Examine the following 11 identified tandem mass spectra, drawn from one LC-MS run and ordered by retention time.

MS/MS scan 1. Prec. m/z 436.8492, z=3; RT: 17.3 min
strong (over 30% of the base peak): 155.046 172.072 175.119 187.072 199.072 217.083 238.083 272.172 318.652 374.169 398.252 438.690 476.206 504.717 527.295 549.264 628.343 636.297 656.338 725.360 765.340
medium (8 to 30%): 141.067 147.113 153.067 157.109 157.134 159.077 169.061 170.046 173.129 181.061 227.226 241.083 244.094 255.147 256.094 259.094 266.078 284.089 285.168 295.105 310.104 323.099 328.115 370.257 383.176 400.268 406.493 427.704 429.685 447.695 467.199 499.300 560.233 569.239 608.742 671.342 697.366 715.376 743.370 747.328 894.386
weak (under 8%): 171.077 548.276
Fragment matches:
- b(2)-NH3, 155.046
- y(1)-H2O, 157.109
- internal-EG-CO, 159.077
- internal-EG-H2O, 169.061
- b(2), 172.072
- y(1), 175.119
- internal-EG, 187.072
- internal-ES-H2O, 199.072
- internal-ES, 217.083
- internal-EE-H2O, 241.083
- internal-NE, 244.094
- y(2)-NH3, 255.147
- internal-EE, 259.094
- y(2), 272.172
- b(3)-NH3, 284.089
- y(5)++, 318.652
- y(6)-H2O++, 374.169
- y(6)++, 383.176
- y(3), 400.268
- y(7)-H2O++, 438.690
- y(7)++, 447.695
- y(8)-H2O++, 467.199
- y(8)++, 476.206
- y(9)++, 504.717
- y(4), 549.264
- y(10)-H2O++, 560.233
- y(10)++, 569.239
- y(5), 636.297
- y(6)-H2O, 747.328
- y(6), 765.340
- y(7), 894.386
Match: GNEGGEESC[+45.9877]KPR
Match confidence: 90%
Species: Danio rerio | Neutral mass: 1307.526 Da

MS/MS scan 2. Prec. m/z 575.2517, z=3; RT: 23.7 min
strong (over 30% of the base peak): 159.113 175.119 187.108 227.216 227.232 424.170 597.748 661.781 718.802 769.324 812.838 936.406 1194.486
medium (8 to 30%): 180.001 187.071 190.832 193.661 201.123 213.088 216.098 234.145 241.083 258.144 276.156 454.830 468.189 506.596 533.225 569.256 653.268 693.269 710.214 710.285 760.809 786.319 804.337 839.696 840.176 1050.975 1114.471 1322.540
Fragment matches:
- a(2), 159.113
- b(2), 187.108
- internal-PD, 213.088
- internal-TN, 216.098
- y(2)-NH3, 258.144
- y(3), 424.170
- y(9)++, 533.225
- precursor-H2O+++, 569.256
- y(10)++, 597.748
- y(11)-NH3++, 653.268
- y(11)++, 661.781
- y(6), 693.269
- y(12)-NH3++, 710.285
- y(12)++, 718.802
- y(13)-NH3++, 760.809
- y(13)++, 769.324
- y(14)-NH3++, 804.337
- y(14)++, 812.838
- y(8), 936.406
- y(10), 1194.486
- y(11), 1322.540
Match: VSTNQEESRGPDC[+45.9877]QK
Match confidence: 90%
Species: Danio rerio | Neutral mass: 1722.733 Da

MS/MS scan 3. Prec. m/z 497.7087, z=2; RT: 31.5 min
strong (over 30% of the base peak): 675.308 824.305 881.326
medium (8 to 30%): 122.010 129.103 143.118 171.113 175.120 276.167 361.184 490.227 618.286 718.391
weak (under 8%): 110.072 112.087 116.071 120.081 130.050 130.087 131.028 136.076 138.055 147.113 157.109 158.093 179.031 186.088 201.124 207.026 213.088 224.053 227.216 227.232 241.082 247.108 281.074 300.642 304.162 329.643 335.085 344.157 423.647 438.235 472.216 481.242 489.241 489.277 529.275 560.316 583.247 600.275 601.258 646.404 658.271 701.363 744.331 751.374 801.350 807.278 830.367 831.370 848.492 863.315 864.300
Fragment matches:
- imm. R-NH3, 112.087
- a(2), 143.118
- y(1)-H2O, 157.109
- y(1)-NH3, 158.093
- b(2), 171.113
- y(1), 175.120
- internal-GC[+45.9877]-CO, 179.031
- internal-GQ, 186.088
- internal-GC[+45.9877], 207.026
- y(5)-H2O++, 300.642
- y(2), 304.162
- y(6)-NH3++, 329.643
- internal-C[+45.9877]GQ, 335.085
- y(3)-NH3, 344.157
- y(3), 361.184
- y(4)-H2O, 472.216
- y(4), 490.227
- y(5)-H2O, 600.275
- y(5)-NH3, 601.258
- y(5), 618.286
- y(6), 675.308
- y(7)-NH3, 807.278
- y(7), 824.305
- y(8)-H2O, 863.315
- y(8)-NH3, 864.300
- y(8), 881.326
Match: LGC[+45.9877]GQEGER
Match confidence: 90%
Species: Danio rerio | Neutral mass: 993.403 Da

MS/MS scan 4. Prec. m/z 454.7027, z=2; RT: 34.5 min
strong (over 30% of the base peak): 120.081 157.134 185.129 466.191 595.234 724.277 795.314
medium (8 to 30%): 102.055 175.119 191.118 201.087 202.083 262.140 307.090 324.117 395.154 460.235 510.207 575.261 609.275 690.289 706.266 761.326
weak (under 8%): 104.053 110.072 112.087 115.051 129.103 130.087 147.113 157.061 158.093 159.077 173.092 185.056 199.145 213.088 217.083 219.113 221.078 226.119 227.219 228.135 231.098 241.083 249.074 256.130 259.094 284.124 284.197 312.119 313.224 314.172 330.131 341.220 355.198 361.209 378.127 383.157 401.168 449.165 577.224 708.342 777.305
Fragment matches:
- imm. E, 102.055
- imm. R-NH3, 112.087
- a(2), 157.134
- y(1)-NH3, 158.093
- internal-AE-CO, 173.092
- y(1), 175.119
- b(2), 185.129
- internal-AE, 201.087
- internal-EE-CO, 231.098
- internal-EE-H2O, 241.083
- internal-EE, 259.094
- y(2)-NH3, 307.090
- internal-AEE-H2O, 312.119
- b(3), 314.172
- y(2), 324.117
- internal-AEE, 330.131
- y(3)-NH3, 378.127
- y(3), 395.154
- internal-AEEA, 401.168
- y(4)-NH3, 449.165
- y(4), 466.191
- y(5)-H2O, 577.224
- y(5), 595.234
- y(6)-H2O, 706.266
- y(6), 724.277
- y(7)-H2O, 777.305
- y(7), 795.314
Match: LAEEAAC[+45.9877]R
Match confidence: 90%
Species: Danio rerio | Neutral mass: 907.391 Da

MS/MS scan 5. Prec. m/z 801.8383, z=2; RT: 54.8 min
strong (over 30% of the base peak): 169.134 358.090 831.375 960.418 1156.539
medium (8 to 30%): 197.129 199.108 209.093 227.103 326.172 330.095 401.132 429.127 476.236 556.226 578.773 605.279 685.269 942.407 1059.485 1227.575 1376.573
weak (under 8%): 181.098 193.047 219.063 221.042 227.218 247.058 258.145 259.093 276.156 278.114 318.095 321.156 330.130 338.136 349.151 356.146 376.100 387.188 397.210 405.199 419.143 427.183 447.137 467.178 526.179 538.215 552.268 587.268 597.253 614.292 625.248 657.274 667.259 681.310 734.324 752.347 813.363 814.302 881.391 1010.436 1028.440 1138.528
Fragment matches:
- internal-PV-CO, 169.134
- internal-C[+45.9877]A-CO, 193.047
- internal-PV, 197.129
- a(2), 199.108
- b(2)-H2O, 209.093
- internal-PC[+45.9877]-CO, 219.063
- internal-C[+45.9877]A, 221.042
- b(2), 227.103
- internal-PC[+45.9877], 247.058
- y(2)-H2O, 258.145
- internal-EE, 259.093
- y(2), 276.156
- internal-PC[+45.9877]A, 318.095
- internal-PVE, 326.172
- internal-EEA, 330.130
- internal-EPE-H2O, 338.136
- internal-EPE, 356.146
- b(3)-H2O, 358.090
- b(3), 376.100
- y(3)-H2O, 387.188
- internal-APVE, 397.210
- y(3), 405.199
- a(4), 419.143
- internal-PEEA, 427.183
- b(4)-H2O, 429.127
- b(4), 447.137
- y(4), 476.236
- b(5)-H2O, 526.179
- internal-PVEPE, 552.268
- internal-PEEAE, 556.226
- y(10)++, 578.773
- y(5)-H2O, 587.268
- y(5), 605.279
- y(11)++, 614.292
- b(6)-H2O, 625.248
- internal-PVEPEE, 681.310
- internal-PEEAEE, 685.269
- y(6), 734.324
- y(7)-H2O, 813.363
- y(7), 831.375
- y(8)-H2O, 942.407
- y(8), 960.418
- y(9), 1059.485
- y(10)-H2O, 1138.528
- y(10), 1156.539
- y(11), 1227.575
- y(12), 1376.573
Match: EPC[+45.9877]APVEPEEAEEK
Match confidence: 90%
Species: Danio rerio | Neutral mass: 1601.662 Da

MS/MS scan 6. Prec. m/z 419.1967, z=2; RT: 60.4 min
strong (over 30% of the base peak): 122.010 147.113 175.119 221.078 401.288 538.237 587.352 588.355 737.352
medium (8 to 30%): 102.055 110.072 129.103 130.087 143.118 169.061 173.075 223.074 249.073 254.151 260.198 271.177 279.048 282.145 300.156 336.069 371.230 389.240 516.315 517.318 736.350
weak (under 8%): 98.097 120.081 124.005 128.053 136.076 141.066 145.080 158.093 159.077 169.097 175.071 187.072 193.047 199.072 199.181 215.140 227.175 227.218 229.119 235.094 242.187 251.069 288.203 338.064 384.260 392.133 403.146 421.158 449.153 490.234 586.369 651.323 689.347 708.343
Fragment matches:
- a(1), 102.055
- y(1)-H2O, 129.103
- y(1)-NH3, 130.087
- y(1), 147.113
- a(2), 159.077
- b(2)-H2O, 169.061
- b(2), 187.072
- y(2)-H2O, 242.187
- y(2), 260.198
- b(3)-H2O, 282.145
- b(3), 300.156
- y(3)-H2O, 371.230
- y(3), 389.240
- internal-LC[+45.9877]E, 392.133
- a(4), 421.158
- b(4), 449.153
- y(4), 538.237
- y(5), 651.323
- y(6), 708.343
Match: EGLC[+45.9877]EIK
Match confidence: 90%
Species: Danio rerio | Neutral mass: 836.379 Da

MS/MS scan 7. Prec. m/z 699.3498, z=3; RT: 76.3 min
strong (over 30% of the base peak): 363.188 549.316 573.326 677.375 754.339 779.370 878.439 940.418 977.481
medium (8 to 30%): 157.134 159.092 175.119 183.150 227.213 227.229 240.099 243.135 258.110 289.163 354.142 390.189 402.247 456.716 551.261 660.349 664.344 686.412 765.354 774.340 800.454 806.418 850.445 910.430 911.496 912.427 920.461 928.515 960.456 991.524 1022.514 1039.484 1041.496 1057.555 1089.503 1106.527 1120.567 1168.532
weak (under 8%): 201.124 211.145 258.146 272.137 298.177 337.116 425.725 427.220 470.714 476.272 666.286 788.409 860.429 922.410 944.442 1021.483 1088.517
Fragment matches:
- a(2), 157.134
- imm. W, 159.092
- y(2)-H2O, 258.146
- internal-PIS, 298.177
- internal-HSE, 354.142
- y(3), 363.188
- internal-PISE, 427.220
- b(8)++, 470.714
- y(4), 476.272
- y(5), 573.326
- y(6), 686.412
- b(7), 754.339
- y(7), 800.454
- a(8), 912.427
- b(8)-H2O, 922.410
- y(8), 928.515
- b(8), 940.418
- b(9)-H2O, 1021.483
- b(9), 1039.484
- y(9), 1057.555
- b(10), 1168.532
Match: ALTHSEDWVEQNLPISEK
Match confidence: 99%
Precursor error: +2.6 ppm | Intensity explained: 39% | Bond coverage: 9 of 17 | Species: Danio rerio | Neutral mass: 2095.028 Da

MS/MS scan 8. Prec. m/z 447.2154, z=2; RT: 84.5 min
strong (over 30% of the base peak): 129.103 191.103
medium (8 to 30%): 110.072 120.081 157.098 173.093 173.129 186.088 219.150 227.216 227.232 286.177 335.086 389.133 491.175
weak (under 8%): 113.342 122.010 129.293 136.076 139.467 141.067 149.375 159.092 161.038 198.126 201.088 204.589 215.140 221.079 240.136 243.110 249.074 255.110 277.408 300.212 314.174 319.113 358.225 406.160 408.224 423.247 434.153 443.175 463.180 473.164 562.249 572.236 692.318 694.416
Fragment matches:
- a(2), 129.103
- b(2), 157.098
- y(2)-H2O, 173.093
- internal-GGA, 186.088
- y(2), 191.103
- internal-LT, 215.140
- internal-C[+45.9877]V-CO, 221.079
- internal-C[+45.9877]V, 249.074
- y(3)-H2O, 286.177
- internal-GGAC[+45.9877], 335.086
- a(6), 463.180
- b(6)-H2O, 473.164
- b(6), 491.175
- b(7)-H2O, 572.236
Match: GVGGAC[+45.9877]VLTA
Match confidence: 90%
Species: Danio rerio | Neutral mass: 892.416 Da

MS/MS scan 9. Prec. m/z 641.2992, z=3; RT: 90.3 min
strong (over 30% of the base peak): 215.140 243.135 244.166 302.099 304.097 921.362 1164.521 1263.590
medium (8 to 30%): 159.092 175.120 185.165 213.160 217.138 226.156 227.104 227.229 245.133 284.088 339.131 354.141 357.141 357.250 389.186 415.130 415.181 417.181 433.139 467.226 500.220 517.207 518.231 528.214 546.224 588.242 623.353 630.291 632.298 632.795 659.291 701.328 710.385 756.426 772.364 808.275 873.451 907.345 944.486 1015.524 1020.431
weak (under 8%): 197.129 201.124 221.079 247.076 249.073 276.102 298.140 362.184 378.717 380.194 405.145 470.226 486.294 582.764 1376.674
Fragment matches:
- internal-IV-CO, 185.165
- internal-IV, 213.160
- a(2), 215.140
- internal-MI-CO, 217.138
- internal-VC[+45.9877]-CO, 221.079
- y(2)-H2O, 226.156
- b(2), 243.135
- y(2), 244.166
- internal-MI, 245.133
- internal-DM, 247.076
- internal-VC[+45.9877], 249.073
- internal-EGD-H2O, 284.088
- internal-EGD, 302.099
- internal-GDM, 304.097
- internal-SHE, 354.141
- y(3), 357.250
- internal-HEL-H2O, 362.184
- internal-HEL, 380.194
- b(4), 415.181
- internal-GDMI, 417.181
- internal-EGDM, 433.139
- internal-SHEL, 467.226
- y(4), 486.294
- internal-YSHE, 517.207
- a(5), 518.231
- b(5)-H2O, 528.214
- b(5), 546.224
- y(10)++, 582.764
- y(5), 623.353
- y(11)++, 632.298
- y(11)++ M+1, 632.795
- y(6), 710.385
- y(7), 873.451
- y(8), 944.486
- y(9), 1015.524
- y(10), 1164.521
- y(11), 1263.590
- y(12), 1376.674
Match: IEGDMIVC[+45.9877]AAYSHELPK
Match confidence: 90%
Species: Danio rerio | Neutral mass: 1920.876 Da

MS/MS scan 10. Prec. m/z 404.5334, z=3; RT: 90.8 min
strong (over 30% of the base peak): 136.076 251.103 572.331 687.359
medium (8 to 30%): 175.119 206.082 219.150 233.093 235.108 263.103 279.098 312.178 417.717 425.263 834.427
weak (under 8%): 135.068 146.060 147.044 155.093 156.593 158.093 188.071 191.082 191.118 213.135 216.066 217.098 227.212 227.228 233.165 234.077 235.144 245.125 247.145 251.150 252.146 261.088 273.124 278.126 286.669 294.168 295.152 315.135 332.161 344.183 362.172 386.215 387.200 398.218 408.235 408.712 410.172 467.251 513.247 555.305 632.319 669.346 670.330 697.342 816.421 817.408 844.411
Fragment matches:
- imm. Y, 136.076
- y(2)++, 156.593
- y(1)-NH3, 158.093
- y(1), 175.119
- y(3)++, 213.135
- internal-VF-CO, 219.150
- internal-FD-CO, 235.108
- internal-VF, 247.145
- a(2), 251.103
- internal-IH, 251.150
- b(2)-H2O, 261.088
- internal-FD, 263.103
- b(2), 279.098
- y(4)++, 286.669
- y(2)-H2O, 294.168
- y(2)-NH3, 295.152
- y(2), 312.178
- y(5)++, 344.183
- internal-VFD, 362.172
- internal-FIH, 398.218
- y(3)-NH3, 408.235
- y(6)-H2O++, 408.712
- internal-FDF, 410.172
- y(6)++, 417.717
- y(3), 425.263
- y(7)++, 467.251
- internal-DFIH, 513.247
- y(4)-NH3, 555.305
- y(4), 572.331
- y(5)-H2O, 669.346
- y(5)-NH3, 670.330
- y(5), 687.359
- y(6)-H2O, 816.421
- y(6)-NH3, 817.408
- y(6), 834.427
Match: DYVFDFIHR
Match confidence: 99%
Precursor error: +1.0 ppm | Intensity explained: 84% | Bond coverage: 7 of 8 | Species: Danio rerio | Neutral mass: 1210.578 Da

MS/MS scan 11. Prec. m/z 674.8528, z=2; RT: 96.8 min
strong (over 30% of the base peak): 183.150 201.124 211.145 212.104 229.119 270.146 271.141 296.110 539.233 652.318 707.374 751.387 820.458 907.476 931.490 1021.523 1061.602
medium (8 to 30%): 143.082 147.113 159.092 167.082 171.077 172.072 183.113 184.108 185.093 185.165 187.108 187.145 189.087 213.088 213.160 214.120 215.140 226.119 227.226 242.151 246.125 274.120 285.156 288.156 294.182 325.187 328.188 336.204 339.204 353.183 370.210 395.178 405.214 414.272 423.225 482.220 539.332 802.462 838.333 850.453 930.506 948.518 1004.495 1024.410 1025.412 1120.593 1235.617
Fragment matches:
- y(1), 147.113
- a(2), 201.124
- b(2), 229.119
- internal-VNG, 271.141
- y(2), 296.110
- b(3), 328.188
- internal-VNGV, 370.210
- y(3), 395.178
- y(5), 539.233
- y(6), 652.318
- y(7), 751.387
- y(8), 850.453
- y(9), 907.476
- y(10)-NH3, 1004.495
- y(10), 1021.523
- y(11), 1120.593
- y(12), 1235.617
Match: LDVNGVVLGSVC[+45.9877]K
Match confidence: 90%
Neutral mass: 1347.691 Da

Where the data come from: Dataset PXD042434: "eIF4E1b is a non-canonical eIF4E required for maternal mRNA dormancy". The sample derives from Danio rerio. The study asks how the germline-specific cap-binding protein eIF4E1b stores and represses maternal mRNAs in zebrafish. Interaction partners were identified by anti-GFP immunoprecipitation with mass spectrometry from oocytes and embryos expressing GFP-tagged eIF4E1b or eIF4E1c, with wild-type lysates as bead controls. TMT proteomics of embryo stages and proteomics of mutant gonads were also performed. The enzyme used for digestion was trypsin. How were the ions fragmented? By HCD.